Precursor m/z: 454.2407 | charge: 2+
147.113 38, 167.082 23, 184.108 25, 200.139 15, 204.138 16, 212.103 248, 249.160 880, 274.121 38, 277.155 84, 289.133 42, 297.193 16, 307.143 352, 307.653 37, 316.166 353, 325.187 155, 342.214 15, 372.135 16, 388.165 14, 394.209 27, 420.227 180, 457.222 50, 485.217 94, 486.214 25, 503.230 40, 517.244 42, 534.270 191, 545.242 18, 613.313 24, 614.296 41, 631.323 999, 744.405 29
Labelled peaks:
mz,ion
147.113,y1+
307.143,y2+
420.227,y3+
534.270,y4+
631.323,y5+
316.166,y5++
744.405,y6+
277.155,b2+
289.133,y2-H2O+
517.244,y4-NH3+
614.296,y5-NH3+
307.653,y5-NH3++
249.160,a2+
184.108,PN-CO internal
212.103,PN internal
274.121,IC[+57.0215] internal
325.187,LPN internal
388.165,NIC[+57.0215] internal
485.217,PNIC[+57.0215] internal
Shortlist: {"YLPNIC[+57.0215]K": "very high"}
Modifications: carbamidomethylation on C6
Molecular formula: C41H66N10O11S
Theoretical neutral mass: 906.4633 Da
Precursor error: +3.9 ppm
Explained intensity: 93%
Measured neutral mass: 906.467 Da
Order taken from the database: none

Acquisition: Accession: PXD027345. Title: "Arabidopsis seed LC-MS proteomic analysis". The sample originates from Arabidopsis thaliana. Sample conditions: strain: Columbia-0; material: germinating seeds; genotype: wild type; extract: total protein, chloroform/methanol precipitation, tryptic digest. Proteolytic enzyme: trypsin. MS/MS on Q Exactive HF, fragmentation by HCD.